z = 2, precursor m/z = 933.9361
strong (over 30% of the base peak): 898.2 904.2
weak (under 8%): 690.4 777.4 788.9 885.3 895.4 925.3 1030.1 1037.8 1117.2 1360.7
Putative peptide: none found
Neutral mass: 1865.858 Da

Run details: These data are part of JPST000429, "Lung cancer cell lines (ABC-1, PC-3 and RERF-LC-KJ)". Species sampled: Homo sapiens. Proteolysis was carried out with trypsin. Instrument: LTQ Orbitrap, CID. Low-resolution MS/MS; allow 0.5 m/z on fragment masses.